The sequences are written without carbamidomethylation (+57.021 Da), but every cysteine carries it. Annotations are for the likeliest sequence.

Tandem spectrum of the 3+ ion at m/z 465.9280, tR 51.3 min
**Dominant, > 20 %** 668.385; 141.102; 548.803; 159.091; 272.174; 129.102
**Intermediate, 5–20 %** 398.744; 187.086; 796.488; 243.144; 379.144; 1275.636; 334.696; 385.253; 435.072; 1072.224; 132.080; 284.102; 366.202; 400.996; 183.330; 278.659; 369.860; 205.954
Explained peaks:
- 385.253: y3+ +PLR
- 668.385: y5+ +PW
- 334.696: y5++
- 796.488: y6+ +K
- 398.744: y6++
- 548.803: y8++ +WN
- 366.202: y8+++
- 272.174: a2+
- 243.144: int(NK)
- 159.091: imm W
Peptide call: LWWNKPWPLR
Estimated confidence: 90%
Not ruled out: -
Modified residues: none
Formula: C71H98N18O12
Precursor mass error: +0.7 ppm
Intensity explained: 59%
Protein match: Membrane protein (MSMEG_1944, A0QTS2)
Position in protein: 96-105
Organism: Mycolicibacterium smegmatis
Precursor neutral mass: 1394.762 Da

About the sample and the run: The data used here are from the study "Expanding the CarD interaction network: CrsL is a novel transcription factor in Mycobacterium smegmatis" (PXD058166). The sample was taken from Mycolicibacterium smegmatis. Experimental condition: material: cells; genotype: wild type (untagged); time: stationary phase (24 h); medium: Middlebrook 7H9 with 0.2% glycerol and 0.05% Tween 80; extract: anti-FLAG immunoprecipitation eluate. Proteolytic enzyme: trypsin. Note that the data were acquired on Orbitrap Fusion Lumos with HCD fragmentation.